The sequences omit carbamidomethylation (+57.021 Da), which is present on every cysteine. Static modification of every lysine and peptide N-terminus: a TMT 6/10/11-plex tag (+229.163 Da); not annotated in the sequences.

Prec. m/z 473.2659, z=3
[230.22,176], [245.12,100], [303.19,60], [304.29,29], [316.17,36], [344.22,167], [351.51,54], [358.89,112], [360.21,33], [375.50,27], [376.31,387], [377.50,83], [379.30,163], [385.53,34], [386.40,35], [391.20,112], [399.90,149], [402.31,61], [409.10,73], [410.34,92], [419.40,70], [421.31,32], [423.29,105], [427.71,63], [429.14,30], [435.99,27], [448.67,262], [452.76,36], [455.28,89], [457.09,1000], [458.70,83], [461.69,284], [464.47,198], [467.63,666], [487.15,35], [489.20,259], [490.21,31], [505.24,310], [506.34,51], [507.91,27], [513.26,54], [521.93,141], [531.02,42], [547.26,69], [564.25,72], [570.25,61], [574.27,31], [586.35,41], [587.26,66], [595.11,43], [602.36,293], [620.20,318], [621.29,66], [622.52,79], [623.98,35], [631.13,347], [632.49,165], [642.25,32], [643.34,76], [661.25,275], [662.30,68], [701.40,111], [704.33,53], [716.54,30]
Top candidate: FAVNHDEK
Match confidence: 0.99
Mods: only the fixed ones; Elemental formula: C58[13C]8H102N14[15N]2O18; Monoisotopic mass: 1416.7767 Da; Precursor error: -0.6 ppm; Explained intensity: 49%; Bonds covered: 5 of 7; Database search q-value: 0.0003; Measured neutral mass: 1416.776 Da; Stretches of unproven order: F1-V3
Labelled peaks:
y1	376.31
y1 iso1	377.50
y4++	379.30
b5++	399.90
b6++	457.09
precursor-H2O+++	467.63
y2	505.24
y2 iso1	506.34
b7++	521.93
b3	547.26
y3-H2O	602.36
y3	620.20
y3 iso1	621.29
b4	661.25
b4 iso1	662.30

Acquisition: Source species: Homo sapiens. Cleaved with trypsin. How were the ions fragmented? By CID. Fragment masses are of low resolution, good to about 0.5 m/z.